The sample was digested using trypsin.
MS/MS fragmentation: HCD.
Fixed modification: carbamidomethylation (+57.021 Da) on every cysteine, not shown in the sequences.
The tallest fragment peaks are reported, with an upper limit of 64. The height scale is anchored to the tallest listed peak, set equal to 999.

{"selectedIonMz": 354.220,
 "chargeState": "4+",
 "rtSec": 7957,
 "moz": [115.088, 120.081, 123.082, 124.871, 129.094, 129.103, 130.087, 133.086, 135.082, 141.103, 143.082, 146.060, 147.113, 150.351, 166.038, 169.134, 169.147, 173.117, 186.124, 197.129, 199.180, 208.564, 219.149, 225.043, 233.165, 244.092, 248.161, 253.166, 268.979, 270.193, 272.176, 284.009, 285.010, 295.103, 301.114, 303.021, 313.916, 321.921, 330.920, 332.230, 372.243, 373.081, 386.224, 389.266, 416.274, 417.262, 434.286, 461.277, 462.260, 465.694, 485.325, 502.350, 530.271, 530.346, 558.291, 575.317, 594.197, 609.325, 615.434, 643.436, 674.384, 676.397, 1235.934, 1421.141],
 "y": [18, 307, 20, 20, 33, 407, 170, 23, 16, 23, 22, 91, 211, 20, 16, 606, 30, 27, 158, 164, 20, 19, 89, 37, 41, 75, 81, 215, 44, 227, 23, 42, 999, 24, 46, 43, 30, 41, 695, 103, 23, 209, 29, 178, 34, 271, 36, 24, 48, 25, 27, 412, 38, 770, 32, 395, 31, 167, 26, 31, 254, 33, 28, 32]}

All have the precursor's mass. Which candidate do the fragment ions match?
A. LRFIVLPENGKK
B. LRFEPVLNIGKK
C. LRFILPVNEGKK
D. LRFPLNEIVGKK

C.

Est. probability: 99%
Fragment annotation:
530.35 b4
502.35 a4
129.10 y1-H2O
575.32 y5
120.08 immonium F
417.26 b3
674.38 y6
270.19 b2
253.17 b2-NH3
147.11 y1
389.27 a3
130.09 y1-NH3
332.23 y3
301.11 int NEG
558.29 y5-NH3
643.44 b5
386.22 y7++
615.43 a5
461.28 y4